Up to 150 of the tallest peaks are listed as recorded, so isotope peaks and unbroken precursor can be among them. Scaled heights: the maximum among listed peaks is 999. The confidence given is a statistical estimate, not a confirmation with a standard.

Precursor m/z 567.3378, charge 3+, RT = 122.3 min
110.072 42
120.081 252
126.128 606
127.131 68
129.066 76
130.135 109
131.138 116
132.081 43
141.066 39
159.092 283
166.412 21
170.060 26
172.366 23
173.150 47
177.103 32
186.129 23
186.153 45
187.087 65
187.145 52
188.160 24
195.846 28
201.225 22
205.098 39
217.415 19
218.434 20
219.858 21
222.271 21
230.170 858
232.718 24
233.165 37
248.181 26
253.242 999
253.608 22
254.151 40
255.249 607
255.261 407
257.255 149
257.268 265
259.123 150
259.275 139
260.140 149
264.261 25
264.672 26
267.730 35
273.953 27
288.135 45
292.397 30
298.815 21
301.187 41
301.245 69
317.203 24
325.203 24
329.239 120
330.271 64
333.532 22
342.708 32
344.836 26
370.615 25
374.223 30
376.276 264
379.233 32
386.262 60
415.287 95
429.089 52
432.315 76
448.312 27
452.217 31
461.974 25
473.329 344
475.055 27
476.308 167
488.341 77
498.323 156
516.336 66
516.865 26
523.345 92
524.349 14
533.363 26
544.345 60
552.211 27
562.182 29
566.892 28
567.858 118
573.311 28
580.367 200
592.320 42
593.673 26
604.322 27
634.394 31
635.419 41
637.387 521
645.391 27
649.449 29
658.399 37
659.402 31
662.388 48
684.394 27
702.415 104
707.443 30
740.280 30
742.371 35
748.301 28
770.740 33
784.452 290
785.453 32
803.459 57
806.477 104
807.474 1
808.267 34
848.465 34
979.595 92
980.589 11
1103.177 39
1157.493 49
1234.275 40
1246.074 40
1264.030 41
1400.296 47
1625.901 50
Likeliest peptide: TWK(tmt)GTLFGGFK(tmt)
Posterior probability: 0.98
PTMs: a TMT 6/10/11-plex tag on K3 and a TMT 6/10/11-plex tag on K11 | Molecular formula: C77[13C]8H128N16[15N]2O18 | Calculated monoisotopic mass: 1698.9863 Da | Precursor mass error: +3.1 ppm | Explained intensity: 40% | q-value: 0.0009
Annotated peaks: 376.276 (y1), 523.345 (y2), 580.367 (y3), 637.387 (y4), 784.452 (y5), 288.135 (b2), 645.391 (b3), 702.415 (b4), 803.459 (b5), 342.708 (b4-H2O²⁺), 260.140 (a2), 498.323 (internal K(tmt)GT-H2O), 516.336 (internal K(tmt)GT), 120.081 (F immonium), 159.092 (W immonium), 230.170 (cleaved tag), 126.128 (tag reporter), 127.131 (tag reporter), 130.135 (tag reporter), 131.138 (tag reporter), 524.349 (y2 isotope), 785.453 (y5 isotope)

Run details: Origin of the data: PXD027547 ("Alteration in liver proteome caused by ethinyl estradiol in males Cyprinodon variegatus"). The sample analysed here came from Cyprinodon variegatus. Sample conditions: run type: fraction series; material: liver; sex: male; TMT mix: 5 ethinyl estradiol 100 ng/L pools and 5 solvent control (DMSO) pools; time: 7 days exposure. Cleaved with trypsin. Source instrument: LTQ Orbitrap Elite.